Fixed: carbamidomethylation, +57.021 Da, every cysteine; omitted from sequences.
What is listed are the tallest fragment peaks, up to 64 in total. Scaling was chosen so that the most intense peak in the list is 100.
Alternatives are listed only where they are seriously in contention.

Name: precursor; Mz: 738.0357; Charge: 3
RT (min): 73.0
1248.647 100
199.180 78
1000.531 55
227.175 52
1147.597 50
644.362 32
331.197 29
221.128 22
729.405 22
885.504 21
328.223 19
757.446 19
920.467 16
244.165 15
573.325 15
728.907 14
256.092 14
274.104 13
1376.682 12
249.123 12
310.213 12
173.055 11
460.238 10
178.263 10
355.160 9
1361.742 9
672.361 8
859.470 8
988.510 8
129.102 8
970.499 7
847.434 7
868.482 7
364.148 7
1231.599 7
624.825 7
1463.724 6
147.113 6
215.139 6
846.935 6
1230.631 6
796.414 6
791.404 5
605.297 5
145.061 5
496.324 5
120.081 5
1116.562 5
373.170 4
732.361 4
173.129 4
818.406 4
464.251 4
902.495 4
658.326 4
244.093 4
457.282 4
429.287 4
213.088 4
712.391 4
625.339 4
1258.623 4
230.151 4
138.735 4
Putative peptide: (carb)-ETVFTKSPYQEFTDHLVK
Match confidence: 85%
Lower-ranked matches: none of these (confidence 15%)
Modified residues: carbamylation on the N-terminus | Calculated monoisotopic mass: 2211.0848 Da | Precursor mass error: +0.2 ppm | Intensity explained: 20% | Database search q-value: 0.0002 | From protein: Small ribosomal subunit protein uS5 (Rps2, P25444) | Precursor neutral mass: 2211.085 Da | Order taken from the database: P8-Y9, T13-D14, H15-V17
Interpreted peaks: y15++ (920.467), b2-H2O (256.092), b2 (274.104), y11 (1376.682), b1 (173.055), b3-H2O (355.160), y7 (859.470), y8 (988.510), y1-H2O (129.102), y8-H2O (970.499), y14++ isotope (847.434), y12 (1463.724), y1 (147.113), y14++ (846.935), y13++ (796.414), a1 (145.061), y4 (496.324), imm. F (120.081), y9 (1116.562), b3 (373.170), y12++ (732.361), b7-H2O (818.406), y6 (712.391)

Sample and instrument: The sample was taken from Mus musculus. The sample: material: liver; time: adult; extract: 80S ribosome (monosome) proteins. For digestion, trypsin was used. Precursors were fragmented using HCD; instrument: Orbitrap Fusion Lumos.